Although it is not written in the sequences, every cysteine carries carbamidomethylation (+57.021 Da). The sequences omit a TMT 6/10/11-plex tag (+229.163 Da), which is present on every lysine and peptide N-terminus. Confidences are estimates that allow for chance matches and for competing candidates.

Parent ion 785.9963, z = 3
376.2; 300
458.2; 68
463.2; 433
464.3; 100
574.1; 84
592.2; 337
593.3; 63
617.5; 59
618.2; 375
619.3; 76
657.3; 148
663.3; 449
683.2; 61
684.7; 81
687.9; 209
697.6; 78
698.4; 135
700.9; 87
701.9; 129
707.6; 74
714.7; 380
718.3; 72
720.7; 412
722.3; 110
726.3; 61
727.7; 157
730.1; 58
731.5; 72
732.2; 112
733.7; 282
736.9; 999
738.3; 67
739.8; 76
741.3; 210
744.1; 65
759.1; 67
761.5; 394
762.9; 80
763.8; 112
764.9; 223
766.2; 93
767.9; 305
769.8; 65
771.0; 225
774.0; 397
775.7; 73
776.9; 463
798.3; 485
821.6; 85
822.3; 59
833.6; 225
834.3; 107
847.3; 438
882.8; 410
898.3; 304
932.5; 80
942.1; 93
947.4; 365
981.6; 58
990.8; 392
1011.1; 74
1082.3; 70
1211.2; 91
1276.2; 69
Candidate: DLCPS[Phospho]EAES[Phospho]DAEAESK 99%
Molecular formula: C84[13C]8H150N20[15N]2O43P2S
Backbone bonds with an ion: 8 of 15
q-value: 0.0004
Source protein: T-box transcription factor TBX3 (Tbx3, P70324)
Residues: 365-380
Observed mass: 2354.967 Da
Annotated peaks: {"y1": 376.2, "b2": 458.2, "y2": 463.2, "y2+i": 464.3, "y3": 592.2, "y3+i": 593.3, "b3": 618.2, "b3+i": 619.3, "y4": 663.3, "b10-98^2": 698.4, "b11-98^2": 733.7, "b12-98^2": 798.3, "y12^2": 821.6, "b13-98^2": 834.3, "b12^2": 847.3, "b13^2": 882.8, "b14-98^2": 898.3, "b15-98^2": 942.1, "b14^2": 947.4, "b15^2": 990.8, "b7": 1082.3}

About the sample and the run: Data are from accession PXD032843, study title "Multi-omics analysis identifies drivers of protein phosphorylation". Sample source (organism): Mus musculus. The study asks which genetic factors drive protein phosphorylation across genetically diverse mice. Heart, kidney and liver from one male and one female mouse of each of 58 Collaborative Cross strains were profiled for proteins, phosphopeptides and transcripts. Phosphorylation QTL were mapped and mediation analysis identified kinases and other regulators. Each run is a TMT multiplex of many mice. Urea lysis, reduction/alkylation, Lys-C/trypsin digestion, TMT16plex (heart, kidney) or TMT11plex (liver) labelling with pooled reference channel, Fe-NTA phosphopeptide enrichment; nanoLC on Orbitrap Eclipse/Lumos, SPS-MS3, FAIMS. Sample conditions: strain: Collaborative Cross strains (mixed in multiplex); material: liver; treatment: fasted 6 hours; extract: Fe-NTA phosphopeptide enrichment; multiplexed samples: male and female mice of 58 Collaborative Cross strains plus pooled reference. For digestion, trypsin was used. Fragment ions were generated by CID. Fragments were measured at unit resolution, so match them within 0.5 m/z.